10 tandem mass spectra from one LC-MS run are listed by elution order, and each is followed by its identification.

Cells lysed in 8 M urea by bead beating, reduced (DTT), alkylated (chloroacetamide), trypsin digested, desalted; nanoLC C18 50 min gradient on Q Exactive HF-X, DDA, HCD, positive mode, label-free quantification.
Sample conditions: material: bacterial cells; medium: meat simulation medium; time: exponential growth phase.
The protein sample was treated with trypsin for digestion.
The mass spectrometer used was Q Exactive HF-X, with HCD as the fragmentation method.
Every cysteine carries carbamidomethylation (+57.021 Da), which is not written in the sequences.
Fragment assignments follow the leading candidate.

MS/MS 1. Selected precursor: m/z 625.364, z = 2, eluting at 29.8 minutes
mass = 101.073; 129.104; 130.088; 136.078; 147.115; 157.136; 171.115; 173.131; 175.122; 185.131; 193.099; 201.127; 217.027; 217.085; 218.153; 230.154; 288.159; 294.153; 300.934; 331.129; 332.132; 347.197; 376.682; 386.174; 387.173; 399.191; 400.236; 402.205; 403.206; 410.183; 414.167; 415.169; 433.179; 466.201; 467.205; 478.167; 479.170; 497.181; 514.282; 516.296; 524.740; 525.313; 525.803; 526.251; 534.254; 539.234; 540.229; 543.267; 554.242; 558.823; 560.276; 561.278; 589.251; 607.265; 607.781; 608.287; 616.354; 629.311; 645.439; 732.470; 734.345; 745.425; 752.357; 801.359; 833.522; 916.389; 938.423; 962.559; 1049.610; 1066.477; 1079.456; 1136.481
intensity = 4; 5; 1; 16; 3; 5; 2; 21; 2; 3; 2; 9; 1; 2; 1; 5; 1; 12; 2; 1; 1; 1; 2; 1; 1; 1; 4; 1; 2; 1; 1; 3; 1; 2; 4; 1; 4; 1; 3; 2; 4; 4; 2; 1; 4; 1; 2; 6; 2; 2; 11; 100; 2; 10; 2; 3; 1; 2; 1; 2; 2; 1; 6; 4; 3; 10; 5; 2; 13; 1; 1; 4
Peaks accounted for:
y1 147.115
y6 645.439
y7 732.470
y8 833.522
y9 962.559
b2 201.127
b3 288.159
y1-H2O 129.104
y1-NH3 130.088
y10-H2O 2+ 516.296
b4-H2O 399.191
a2 173.131
prec-H2O 2+ 616.354
Best candidate: TVSETSASVLKK
Match probability: 0.90
Lower-ranked matches: none in contention
Measured neutral mass: 1248.713 Da
Probably co-isolated: LGYDGDDNPQR [z=2] - b2 171.115, y1 175.122, y3 400.236, y4 514.282, y5 629.311, y7 801.359, y8 916.389, y9 1079.456, y10 1136.481

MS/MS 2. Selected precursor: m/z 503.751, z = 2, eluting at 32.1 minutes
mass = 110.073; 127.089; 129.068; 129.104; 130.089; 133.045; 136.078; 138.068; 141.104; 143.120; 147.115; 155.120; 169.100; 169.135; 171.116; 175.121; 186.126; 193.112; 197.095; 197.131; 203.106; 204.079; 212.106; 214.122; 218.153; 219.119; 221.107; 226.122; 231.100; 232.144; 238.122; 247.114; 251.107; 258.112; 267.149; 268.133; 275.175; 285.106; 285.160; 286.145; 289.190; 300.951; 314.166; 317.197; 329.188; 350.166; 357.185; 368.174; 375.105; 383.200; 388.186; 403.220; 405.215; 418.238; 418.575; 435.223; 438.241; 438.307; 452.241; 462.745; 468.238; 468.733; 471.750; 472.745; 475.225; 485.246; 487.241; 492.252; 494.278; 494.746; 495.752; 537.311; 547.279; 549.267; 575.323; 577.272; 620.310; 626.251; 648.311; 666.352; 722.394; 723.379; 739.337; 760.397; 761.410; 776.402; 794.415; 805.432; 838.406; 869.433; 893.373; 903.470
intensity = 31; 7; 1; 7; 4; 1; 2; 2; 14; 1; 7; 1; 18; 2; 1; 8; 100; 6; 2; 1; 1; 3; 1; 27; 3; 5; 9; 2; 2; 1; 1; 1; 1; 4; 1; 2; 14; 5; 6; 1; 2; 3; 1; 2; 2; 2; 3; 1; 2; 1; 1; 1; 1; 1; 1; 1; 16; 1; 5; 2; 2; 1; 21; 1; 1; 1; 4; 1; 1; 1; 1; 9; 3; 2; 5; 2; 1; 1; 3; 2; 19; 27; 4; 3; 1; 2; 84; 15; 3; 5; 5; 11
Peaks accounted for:
y1 175.121
y3 405.215
y5 575.323
y6 722.394
y7 869.433
y7 2+ 435.223
b2 285.106
y3-NH3 388.186
y7-CH4SO 805.432
y7-CH4SO 2+ 403.220
b2-CH4SO 221.107
prec-CH4SO 2+ 471.750
prec-H2O 2+ 494.746
imm(H) 110.073
Best candidate: HM(+15.99)FGITER
Match probability: 0.90
Lower-ranked matches: none in contention
Measured neutral mass: 1005.487 Da

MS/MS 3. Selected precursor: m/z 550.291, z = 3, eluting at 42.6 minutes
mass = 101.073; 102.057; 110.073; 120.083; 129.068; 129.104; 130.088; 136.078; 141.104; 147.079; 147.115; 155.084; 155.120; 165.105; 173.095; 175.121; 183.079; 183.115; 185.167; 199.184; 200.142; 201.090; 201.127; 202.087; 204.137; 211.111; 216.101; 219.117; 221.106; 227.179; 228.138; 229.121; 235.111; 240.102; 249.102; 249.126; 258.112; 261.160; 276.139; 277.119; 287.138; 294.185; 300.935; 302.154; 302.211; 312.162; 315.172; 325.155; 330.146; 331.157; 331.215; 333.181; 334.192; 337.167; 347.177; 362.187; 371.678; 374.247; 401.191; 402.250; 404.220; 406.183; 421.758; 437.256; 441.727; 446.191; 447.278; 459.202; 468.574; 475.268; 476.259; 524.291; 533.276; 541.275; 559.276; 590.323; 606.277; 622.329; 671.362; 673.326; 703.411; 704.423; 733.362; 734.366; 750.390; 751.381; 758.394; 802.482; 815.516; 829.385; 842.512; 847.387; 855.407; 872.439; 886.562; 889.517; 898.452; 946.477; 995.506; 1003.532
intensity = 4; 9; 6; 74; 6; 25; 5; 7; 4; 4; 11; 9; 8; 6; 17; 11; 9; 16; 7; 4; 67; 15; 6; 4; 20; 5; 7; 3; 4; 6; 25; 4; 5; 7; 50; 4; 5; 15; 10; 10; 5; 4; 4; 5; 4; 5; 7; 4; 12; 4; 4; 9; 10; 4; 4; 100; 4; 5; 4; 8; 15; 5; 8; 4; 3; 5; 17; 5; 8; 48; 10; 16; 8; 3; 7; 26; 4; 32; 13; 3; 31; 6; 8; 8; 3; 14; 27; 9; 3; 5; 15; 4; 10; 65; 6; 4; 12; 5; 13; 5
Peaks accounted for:
y1 147.115
y2 261.160
y3 374.247
y5 590.323
y6 703.411
y7 802.482
y8 889.517
b4 446.191
b5 559.276
b6 673.326
b6 2+ 337.167
b8 847.387
b9 946.477
y1-H2O 129.104
y1-NH3 130.088
b5-H2O 541.275
b7-H2O 2+ 371.678
b8-H2O 829.385
Best candidate: SKDDINSSVIDTLNK
Match probability: 0.90
Lower-ranked matches: none in contention
Measured neutral mass: 1647.851 Da
Probably co-isolated: NLNSFSYVR [z=2] - y1 175.121, b2 228.138, y3 437.256, y4 524.291, y5 671.362, y6 758.394, y7 872.439

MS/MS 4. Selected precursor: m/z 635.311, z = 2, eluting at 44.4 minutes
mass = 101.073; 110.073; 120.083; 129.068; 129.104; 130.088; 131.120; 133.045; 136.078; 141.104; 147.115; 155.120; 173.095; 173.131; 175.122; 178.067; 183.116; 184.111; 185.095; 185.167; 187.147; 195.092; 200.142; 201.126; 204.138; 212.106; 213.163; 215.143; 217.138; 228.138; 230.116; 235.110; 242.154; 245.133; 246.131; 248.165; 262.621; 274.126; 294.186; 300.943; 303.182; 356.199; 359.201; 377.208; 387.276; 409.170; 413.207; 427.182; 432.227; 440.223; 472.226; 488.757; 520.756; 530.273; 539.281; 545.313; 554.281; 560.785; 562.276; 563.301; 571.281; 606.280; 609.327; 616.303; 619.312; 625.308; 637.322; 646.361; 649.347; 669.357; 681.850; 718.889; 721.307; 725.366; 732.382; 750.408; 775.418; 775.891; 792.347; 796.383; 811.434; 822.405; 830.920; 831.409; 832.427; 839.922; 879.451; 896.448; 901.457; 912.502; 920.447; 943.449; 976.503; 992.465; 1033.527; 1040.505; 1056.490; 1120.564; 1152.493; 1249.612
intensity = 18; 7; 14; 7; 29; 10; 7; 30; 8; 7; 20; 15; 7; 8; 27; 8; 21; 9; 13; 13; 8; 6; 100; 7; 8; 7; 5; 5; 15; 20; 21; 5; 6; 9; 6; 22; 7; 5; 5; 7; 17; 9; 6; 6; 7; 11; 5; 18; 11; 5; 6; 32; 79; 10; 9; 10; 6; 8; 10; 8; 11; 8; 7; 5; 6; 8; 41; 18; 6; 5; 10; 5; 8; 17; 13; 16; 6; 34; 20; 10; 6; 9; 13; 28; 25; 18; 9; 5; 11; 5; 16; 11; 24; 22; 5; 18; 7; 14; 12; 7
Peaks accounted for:
y1 175.122
y3 387.276
y5 649.347
y6 796.383
y7 943.449
y7 2+ 472.226
y8 1040.505
y8 2+ 520.756
y9 2+ 571.281
b2 129.068
b3 230.116
y6-CH4SO 732.382
y7-CH4SO 879.451
y8-CH4SO 976.503
y8-CH4SO 2+ 488.757
y9-CH4SO 2+ 539.281
y9-H2O 2+ 562.276
b3-H2O 212.106
a2 101.073
imm(F) 120.083
Best candidate: GATPFM(+15.99)M(+15.99)DLVR
Match probability: 0.99
Lower-ranked matches: none in contention
Measured neutral mass: 1268.607 Da
Probably co-isolated: NLQTSLESLKADNDETK [z=3] - y1 147.115, b2 228.138, y2 248.165, b3 356.199, y3 377.208, y5 606.280, y6 721.307, y7 792.347, y8 920.447, y9 1033.527, y10 1120.564, y11 1249.612

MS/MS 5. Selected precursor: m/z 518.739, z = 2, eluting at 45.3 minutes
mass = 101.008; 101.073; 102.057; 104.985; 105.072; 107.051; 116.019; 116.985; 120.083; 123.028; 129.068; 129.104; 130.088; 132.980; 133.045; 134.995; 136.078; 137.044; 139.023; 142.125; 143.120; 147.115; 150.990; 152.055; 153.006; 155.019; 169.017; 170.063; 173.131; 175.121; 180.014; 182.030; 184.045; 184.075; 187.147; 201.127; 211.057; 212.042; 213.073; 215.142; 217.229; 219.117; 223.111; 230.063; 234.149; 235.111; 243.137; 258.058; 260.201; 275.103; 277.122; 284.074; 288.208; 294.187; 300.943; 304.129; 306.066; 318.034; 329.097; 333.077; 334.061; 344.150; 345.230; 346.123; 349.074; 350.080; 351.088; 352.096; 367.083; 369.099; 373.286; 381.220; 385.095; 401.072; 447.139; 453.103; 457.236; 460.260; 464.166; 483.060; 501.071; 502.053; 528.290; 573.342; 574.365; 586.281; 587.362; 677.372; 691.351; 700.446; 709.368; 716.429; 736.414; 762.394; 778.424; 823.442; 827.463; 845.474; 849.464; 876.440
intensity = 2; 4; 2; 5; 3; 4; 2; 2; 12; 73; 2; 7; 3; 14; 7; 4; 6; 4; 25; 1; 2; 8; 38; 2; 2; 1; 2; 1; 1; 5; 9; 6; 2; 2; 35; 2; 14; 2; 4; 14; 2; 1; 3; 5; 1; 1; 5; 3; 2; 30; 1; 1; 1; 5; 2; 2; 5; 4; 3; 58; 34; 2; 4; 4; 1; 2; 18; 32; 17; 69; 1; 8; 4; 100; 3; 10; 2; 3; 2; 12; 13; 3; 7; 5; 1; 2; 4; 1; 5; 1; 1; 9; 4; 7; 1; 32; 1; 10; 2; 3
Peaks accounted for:
y1 147.115
y2 294.187
y3 381.220
y4 528.290
y5 691.351
y6 762.394
y7 876.440
b3 346.123
y1-H2O 129.104
y1-NH3 130.088
b2-NH3 258.058
b3-NH3 329.097
a1 133.045
imm(F) 120.083
imm(Y) 136.078
Best candidate: CNAYFSFK
Match probability: 0.90
Lower-ranked matches: none in contention
Measured neutral mass: 1035.463 Da
Probably co-isolated: TISYLDAVR [z=2] - y1 175.121, b2 215.142, y3 345.230, y4 460.260, y5 573.342, y6 736.414, y7 823.442

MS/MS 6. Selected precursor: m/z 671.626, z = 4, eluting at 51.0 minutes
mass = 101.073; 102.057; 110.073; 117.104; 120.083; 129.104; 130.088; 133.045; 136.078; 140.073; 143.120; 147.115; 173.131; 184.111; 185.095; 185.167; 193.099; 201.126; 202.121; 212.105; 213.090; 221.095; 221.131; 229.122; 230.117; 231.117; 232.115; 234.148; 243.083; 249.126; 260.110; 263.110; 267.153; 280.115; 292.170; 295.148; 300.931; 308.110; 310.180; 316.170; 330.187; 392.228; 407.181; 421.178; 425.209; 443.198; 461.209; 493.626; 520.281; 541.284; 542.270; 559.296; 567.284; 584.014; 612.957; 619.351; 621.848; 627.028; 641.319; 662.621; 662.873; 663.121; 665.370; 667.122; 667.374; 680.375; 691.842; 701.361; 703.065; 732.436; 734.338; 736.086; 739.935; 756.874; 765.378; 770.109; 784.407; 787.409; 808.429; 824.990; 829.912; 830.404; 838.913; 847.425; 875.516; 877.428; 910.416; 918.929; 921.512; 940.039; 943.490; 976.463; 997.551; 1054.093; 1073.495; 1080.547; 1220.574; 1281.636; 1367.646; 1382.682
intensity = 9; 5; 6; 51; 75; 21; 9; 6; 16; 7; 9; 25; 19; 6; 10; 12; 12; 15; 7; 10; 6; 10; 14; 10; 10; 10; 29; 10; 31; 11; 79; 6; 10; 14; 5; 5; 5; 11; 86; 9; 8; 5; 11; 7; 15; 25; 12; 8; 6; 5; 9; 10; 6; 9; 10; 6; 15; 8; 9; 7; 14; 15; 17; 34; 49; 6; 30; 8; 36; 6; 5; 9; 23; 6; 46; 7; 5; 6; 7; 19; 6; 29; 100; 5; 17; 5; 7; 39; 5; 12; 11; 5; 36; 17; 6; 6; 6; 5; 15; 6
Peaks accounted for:
y1 147.115
y2 234.148
y5 520.281
y6 619.351
y6 2+ 310.180
y7 732.436
y14 2+ 739.935
y14 3+ 493.626
y16 2+ 824.990
y17 2+ 875.516
y17 3+ 584.014
y18 2+ 940.039
y18 3+ 627.028
y19 2+ 997.551
y19 3+ 665.370
y20 2+ 1054.093
y20 3+ 703.065
y21 3+ 736.086
b2 230.117
y1-H2O 129.104
y1-NH3 130.088
b2-H2O 212.105
b2-NH3 213.090
b4-NH3 461.209
b5-H2O 559.296
b7-H2O 787.409
a1 101.073
a2 202.121
prec-H2O 4+ 667.122
prec-NH3 4+ 667.374
imm(E) 102.057
imm(H) 110.073
imm(F) 120.083
Best candidate: QTFTVIDETGIHARPATLLVQSASK
Match probability: 0.99
Lower-ranked matches: none in contention
Measured neutral mass: 2682.475 Da

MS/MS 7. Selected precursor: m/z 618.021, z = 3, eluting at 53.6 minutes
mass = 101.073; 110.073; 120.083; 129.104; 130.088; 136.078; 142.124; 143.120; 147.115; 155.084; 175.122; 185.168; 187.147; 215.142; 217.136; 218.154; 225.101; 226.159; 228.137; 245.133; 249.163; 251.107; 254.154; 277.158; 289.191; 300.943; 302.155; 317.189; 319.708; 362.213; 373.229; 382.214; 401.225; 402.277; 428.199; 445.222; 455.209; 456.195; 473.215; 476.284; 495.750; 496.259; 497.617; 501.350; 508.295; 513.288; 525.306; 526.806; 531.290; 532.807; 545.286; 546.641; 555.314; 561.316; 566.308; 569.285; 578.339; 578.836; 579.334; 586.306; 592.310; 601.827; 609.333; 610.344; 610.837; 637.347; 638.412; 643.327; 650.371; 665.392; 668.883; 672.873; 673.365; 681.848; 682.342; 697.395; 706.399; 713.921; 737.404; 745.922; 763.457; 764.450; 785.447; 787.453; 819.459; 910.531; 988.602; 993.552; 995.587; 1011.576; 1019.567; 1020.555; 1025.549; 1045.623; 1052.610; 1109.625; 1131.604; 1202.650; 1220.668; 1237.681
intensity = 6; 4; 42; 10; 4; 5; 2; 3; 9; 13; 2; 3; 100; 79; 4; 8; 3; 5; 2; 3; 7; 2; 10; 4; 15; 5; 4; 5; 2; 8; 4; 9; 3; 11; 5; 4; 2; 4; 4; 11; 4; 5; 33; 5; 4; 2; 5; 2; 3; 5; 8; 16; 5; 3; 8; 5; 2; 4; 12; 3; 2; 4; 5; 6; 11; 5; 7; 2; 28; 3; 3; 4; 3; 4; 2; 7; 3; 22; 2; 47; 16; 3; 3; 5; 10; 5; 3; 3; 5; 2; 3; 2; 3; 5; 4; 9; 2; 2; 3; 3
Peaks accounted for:
y1 147.115
y2 218.154
y3 289.191
y4 402.277
y5 501.350
y6 638.412
y6 2+ 319.708
y7 785.447
y9 995.587
y10 1052.610
y10 2+ 526.806
y11 1109.625
y11 2+ 555.314
y12 1237.681
y13 2+ 668.883
y14 2+ 697.395
y15 2+ 745.922
y15 3+ 497.617
y16 2+ 819.459
y16 3+ 546.641
b2 215.142
b3 362.213
y1-H2O 129.104
y1-NH3 130.088
y10-CH4SO 988.602
y12-NH3 1220.668
y12-NH3 2+ 610.837
y14-CH4SO 2+ 665.392
y15-CH4SO 2+ 713.921
y15-NH3 2+ 737.404
y16-CH4SO 2+ 787.453
a2 187.147
int(PG) 155.084
int(FP-CO) 217.136
int(VQ) 228.137
int(FP) 245.133
int(PGV) 254.154
int(FPG) 302.155
int(PGVQ) 382.214
int(FPGV) 401.225
int(PGVQGG) 496.259
imm(Q) 101.073
imm(H) 110.073
imm(F) 120.083
Best candidate: TLFPGVQGGPLM(+15.99)HVIAAK
Match probability: 0.99
Lower-ranked matches: none in contention
Measured neutral mass: 1851.041 Da

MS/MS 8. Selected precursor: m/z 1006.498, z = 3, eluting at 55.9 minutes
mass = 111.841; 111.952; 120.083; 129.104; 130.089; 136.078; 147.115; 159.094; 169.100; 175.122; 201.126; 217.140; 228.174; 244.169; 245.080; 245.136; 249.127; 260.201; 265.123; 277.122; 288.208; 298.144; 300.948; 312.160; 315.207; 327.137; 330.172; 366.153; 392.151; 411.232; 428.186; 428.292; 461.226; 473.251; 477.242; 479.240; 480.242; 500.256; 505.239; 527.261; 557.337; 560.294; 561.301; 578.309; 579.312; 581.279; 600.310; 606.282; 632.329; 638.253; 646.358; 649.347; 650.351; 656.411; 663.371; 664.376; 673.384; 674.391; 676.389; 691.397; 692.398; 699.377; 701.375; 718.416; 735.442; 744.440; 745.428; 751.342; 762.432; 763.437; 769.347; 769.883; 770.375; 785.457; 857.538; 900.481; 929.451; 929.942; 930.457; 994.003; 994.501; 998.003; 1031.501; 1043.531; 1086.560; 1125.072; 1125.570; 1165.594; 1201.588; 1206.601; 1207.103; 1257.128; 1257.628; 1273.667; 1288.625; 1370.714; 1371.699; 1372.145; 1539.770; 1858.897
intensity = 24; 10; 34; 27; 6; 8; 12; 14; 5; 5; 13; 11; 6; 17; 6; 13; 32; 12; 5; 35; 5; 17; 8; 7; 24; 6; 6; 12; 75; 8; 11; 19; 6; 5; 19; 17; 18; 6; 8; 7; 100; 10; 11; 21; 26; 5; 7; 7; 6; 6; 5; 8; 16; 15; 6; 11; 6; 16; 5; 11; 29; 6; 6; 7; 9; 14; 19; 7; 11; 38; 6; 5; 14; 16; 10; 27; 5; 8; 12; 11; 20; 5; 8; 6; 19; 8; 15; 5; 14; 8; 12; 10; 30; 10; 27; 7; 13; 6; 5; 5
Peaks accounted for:
y1 147.115
y2 260.201
y5 557.337
y6 656.411
y7 785.457
y8 900.481
y9 1086.560
y10 1201.588
y11 1288.625
y17 1858.897
y18 2+ 994.003
y19 2+ 1043.531
y20 2+ 1125.072
y21 2+ 1206.601
y22 2+ 1257.128
b2 277.122
b3 392.151
b4 505.239
b5 606.282
b6 769.347
y1-H2O 129.104
y1-NH3 130.089
b6-H2O 751.342
a2 249.127
a4 477.242
int(PAE) 298.144
int(DIT-H2O) 312.160
int(DIT) 330.172
int(PAEI) 411.232
int(TYY) 428.186
int(TYYV) 527.261
imm(F) 120.083
imm(Y) 136.078
imm(W) 159.094
y18 2+ M+1 994.501
y20 2+ M+1 1125.570
y21 2+ M+1 1207.103
Best candidate: FEDITYYVKPSEGTVSDWDEVPAEIK
Match probability: 0.99
Lower-ranked matches: none in contention
Measured neutral mass: 3016.472 Da

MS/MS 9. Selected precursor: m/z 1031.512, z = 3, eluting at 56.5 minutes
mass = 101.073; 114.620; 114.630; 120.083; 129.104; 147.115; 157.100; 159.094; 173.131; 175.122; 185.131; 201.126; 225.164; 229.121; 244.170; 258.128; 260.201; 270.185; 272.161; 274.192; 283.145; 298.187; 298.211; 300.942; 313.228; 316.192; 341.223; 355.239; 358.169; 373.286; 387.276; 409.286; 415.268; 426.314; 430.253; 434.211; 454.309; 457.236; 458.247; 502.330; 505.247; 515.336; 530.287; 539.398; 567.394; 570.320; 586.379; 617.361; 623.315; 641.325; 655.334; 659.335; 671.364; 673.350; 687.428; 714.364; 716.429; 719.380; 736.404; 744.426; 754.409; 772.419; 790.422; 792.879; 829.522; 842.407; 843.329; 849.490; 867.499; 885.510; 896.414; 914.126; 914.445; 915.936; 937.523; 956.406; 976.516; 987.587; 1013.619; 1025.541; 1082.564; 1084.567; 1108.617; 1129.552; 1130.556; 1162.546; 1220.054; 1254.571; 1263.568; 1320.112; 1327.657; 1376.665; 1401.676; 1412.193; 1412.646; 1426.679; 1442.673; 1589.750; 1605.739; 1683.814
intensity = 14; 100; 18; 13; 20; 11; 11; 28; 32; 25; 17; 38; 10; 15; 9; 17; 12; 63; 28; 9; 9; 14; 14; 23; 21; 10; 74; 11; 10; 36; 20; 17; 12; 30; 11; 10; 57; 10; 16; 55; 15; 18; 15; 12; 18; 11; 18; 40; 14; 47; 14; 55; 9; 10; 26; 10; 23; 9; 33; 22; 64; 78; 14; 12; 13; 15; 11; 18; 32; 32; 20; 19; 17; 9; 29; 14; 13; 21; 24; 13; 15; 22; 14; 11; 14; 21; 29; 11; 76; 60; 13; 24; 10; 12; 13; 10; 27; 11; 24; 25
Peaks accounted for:
y1 147.115
y2 260.201
y6 719.380
y7 790.422
y16 1683.814
y16 2+ 842.407
y22 2+ 1162.546
y23 2+ 1220.054
y24 2+ 1263.568
y25 2+ 1320.112
y26 2+ 1376.665
b2 157.100
b3 270.185
b4 341.223
b5 454.309
b6 567.394
y7-H2O 772.419
y24-H2O 2+ 1254.571
a2 129.104
a4 313.228
a5 426.314
a6 539.398
imm(Q) 101.073
Best candidate: GVLALLSDSSEAEHPGYTSSDSVAAQEMLK
Match probability: 0.90
Lower-ranked matches: none in contention
Measured neutral mass: 3091.514 Da
Probably co-isolated: TVAWYDNEM(+15.99)SYTAQLVR [z=2] - y1 175.122, b2 201.126, y2 274.192, y3 387.276, b4 458.247, y4 515.336, y5 586.379, y6 687.428, y8 937.523, y9 1084.567, y11 1327.657, y12 1442.673, y13 1605.739

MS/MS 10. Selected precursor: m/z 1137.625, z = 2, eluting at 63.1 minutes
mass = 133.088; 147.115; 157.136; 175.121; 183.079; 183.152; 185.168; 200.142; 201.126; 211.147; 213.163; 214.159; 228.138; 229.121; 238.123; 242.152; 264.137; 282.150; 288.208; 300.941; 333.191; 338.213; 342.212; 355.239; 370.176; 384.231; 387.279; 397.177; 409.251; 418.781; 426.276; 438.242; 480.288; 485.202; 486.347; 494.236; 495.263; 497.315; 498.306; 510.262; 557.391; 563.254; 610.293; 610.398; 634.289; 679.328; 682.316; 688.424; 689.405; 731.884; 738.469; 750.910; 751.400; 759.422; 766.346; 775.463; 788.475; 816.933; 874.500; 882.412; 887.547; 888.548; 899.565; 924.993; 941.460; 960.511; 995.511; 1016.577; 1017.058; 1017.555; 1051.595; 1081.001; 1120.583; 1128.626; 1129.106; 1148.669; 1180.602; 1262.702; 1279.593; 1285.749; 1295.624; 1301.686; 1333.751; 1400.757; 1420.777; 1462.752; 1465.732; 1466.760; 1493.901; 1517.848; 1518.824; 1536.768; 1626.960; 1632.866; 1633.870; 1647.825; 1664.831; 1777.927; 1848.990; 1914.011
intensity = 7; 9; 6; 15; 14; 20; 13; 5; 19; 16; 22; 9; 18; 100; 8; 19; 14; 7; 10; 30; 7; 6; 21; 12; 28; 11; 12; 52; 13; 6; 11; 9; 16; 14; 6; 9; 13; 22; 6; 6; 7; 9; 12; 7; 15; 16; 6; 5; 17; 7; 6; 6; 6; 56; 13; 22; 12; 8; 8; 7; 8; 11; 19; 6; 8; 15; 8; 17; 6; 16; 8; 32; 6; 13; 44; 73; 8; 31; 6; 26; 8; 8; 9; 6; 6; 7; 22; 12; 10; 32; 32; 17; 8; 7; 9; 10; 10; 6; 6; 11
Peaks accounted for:
y1 147.115
y4 438.242
y6 682.316
y10 1180.602
y11 1295.624
y13 1465.732
y14 1536.768
y15 1664.831
y16 1777.927
y17 2+ 924.993
y18 2+ 960.511
y19 2+ 1017.058
b2 242.152
b3 355.239
b4 426.276
b5 497.315
b6 610.398
b7 738.469
y15-NH3 1647.825
b3-NH3 338.213
b4-NH3 409.251
b5-NH3 480.288
a2 214.159
prec-H2O 2+ 1128.626
prec-NH3 2+ 1129.106
Best candidate: QLIAAIQAGIDELQKDESGFK
Match probability: 0.99
Lower-ranked matches: none in contention
Measured neutral mass: 2273.235 Da